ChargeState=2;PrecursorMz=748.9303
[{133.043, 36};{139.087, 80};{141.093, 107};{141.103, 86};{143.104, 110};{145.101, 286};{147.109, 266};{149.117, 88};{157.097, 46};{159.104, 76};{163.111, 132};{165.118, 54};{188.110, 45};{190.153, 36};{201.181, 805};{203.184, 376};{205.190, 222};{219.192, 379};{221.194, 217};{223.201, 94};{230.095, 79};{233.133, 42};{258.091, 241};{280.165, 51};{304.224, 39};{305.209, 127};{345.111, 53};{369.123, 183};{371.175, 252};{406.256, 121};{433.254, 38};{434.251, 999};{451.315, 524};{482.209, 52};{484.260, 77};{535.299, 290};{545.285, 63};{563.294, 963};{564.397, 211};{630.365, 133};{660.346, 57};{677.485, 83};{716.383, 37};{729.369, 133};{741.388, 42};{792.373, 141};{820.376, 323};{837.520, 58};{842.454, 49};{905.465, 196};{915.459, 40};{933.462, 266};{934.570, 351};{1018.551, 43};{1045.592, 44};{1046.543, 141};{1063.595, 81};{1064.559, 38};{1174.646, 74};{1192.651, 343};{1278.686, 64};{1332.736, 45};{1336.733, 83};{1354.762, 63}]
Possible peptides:
  [iTRAQ8plex]-EEPC[Carbamidomethyl]LLK[iTRAQ8plex], 0.99
Modifications: an iTRAQ 8-plex tag on the N-terminus, carbamidomethylation on C4 and an iTRAQ 8-plex tag on K7
Molecular formula: C52[13C]14H113N15[15N]2O19S
Matched intensity: 51%
Bonds covered: 6 of 6
Measured neutral mass: 1495.846 Da
Order not shown by the fragments: none
Matched peaks:
[{133.043, 36} imm. C(cam);{139.087, 80} none;{141.093, 107} none;{141.103, 86} none;{143.104, 110} none;{145.101, 286} none;{147.109, 266} none;{149.117, 88} none;{157.097, 46} none;{159.104, 76} none;{163.111, 132} none;{165.118, 54} none;{188.110, 45} none;{190.153, 36} none;{201.181, 805} none;{203.184, 376} none;{205.190, 222} none;{219.192, 379} none;{221.194, 217} none;{223.201, 94} none;{230.095, 79} internal PC[Carbamidomethyl]-CO;{233.133, 42} none;{258.091, 241} internal PC[Carbamidomethyl];{280.165, 51} none;{304.224, 39} none;{305.209, 127} whole tag;{345.111, 53} none;{369.123, 183} none;{371.175, 252} internal PC[Carbamidomethyl]L;{406.256, 121} a1;{433.254, 38} none;{434.251, 999} b1;{451.315, 524} y1;{482.209, 52} none;{484.260, 77} none;{535.299, 290} a2;{545.285, 63} b2-H2O;{563.294, 963} b2;{564.397, 211} y2;{630.365, 133} none;{660.346, 57} b3;{677.485, 83} y3;{716.383, 37} none;{729.369, 133} none;{741.388, 42} none;{792.373, 141} none;{820.376, 323} b4;{837.520, 58} y4;{842.454, 49} none;{905.465, 196} a5;{915.459, 40} b5-H2O;{933.462, 266} b5;{934.570, 351} y5;{1018.551, 43} a6;{1045.592, 44} y6-H2O;{1046.543, 141} b6;{1063.595, 81} y6;{1064.559, 38} none;{1174.646, 74} none;{1192.651, 343} none;{1278.686, 64} none;{1332.736, 45} none;{1336.733, 83} none;{1354.762, 63} none]

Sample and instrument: Sample: Capra hircus. Experimental condition: strain: Anhui white goat; material: ovary; itraq mix: prepubertal and pubertal ovaries. The proteins had been digested by trypsin. Measured on Q Exactive HF.